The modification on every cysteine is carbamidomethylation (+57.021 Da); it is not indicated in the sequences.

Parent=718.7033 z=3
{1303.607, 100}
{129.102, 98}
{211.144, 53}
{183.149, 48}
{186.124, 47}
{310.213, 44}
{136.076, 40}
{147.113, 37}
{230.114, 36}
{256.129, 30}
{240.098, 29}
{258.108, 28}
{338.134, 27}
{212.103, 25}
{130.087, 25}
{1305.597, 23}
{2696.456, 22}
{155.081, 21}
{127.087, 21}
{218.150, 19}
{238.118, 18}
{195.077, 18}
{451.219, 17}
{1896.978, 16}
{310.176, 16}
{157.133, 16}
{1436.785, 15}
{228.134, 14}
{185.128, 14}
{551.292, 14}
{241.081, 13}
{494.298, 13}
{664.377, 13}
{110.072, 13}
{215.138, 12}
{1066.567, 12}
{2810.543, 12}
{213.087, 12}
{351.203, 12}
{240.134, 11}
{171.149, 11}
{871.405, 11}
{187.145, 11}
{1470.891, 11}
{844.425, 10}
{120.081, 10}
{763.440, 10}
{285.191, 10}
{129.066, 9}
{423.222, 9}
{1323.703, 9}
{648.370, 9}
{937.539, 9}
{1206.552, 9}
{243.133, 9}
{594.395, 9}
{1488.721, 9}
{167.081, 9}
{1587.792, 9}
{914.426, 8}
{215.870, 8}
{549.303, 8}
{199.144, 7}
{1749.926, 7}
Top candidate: QEPLVVGKPSTFMMDYLAK
Confidence: almost certain, 99%
Runners-up: none in contention
Mods: none
Monoisotopic mass: 2153.0901 Da
Error: -0.9 ppm
Matched intensity: 48%
Bond coverage: 9 of 18
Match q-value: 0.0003
Organism: Brachypodium distachyon
Neutral mass: 2153.088 Da
Ions assigned: 147.11 y1, 218.15 y2, 494.30 y4, 871.41 y7, 1206.55 y10, 1303.61 y11, 1488.72 y13, 1587.79 y14, 258.11 b2, 129.10 y1-H2O, 130.09 y1-NH3, 240.10 b2-H2O, 241.08 b2-NH3, 338.13 b3-NH3, 451.22 b4-NH3, 549.30 b5-H2O, 648.37 b6-H2O, 230.11 a2, 285.19 int VGK, 310.21 int PLV, 594.40 int PLVVGK, 120.08 immonium F, 136.08 immonium Y

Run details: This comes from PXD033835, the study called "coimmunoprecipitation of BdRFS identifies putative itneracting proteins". This one is from Brachypodium distachyon. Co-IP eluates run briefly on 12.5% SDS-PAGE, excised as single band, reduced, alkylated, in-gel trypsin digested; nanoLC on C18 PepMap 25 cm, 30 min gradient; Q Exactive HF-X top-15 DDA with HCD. Experimental condition: material: leaf; health: healthy; extract: co-immunoprecipitation eluate, in-gel trypsin digest. Enzyme: trypsin. The peak lists were processed by MaxQuant, which moves fragments of known charge to their 1+ m/z.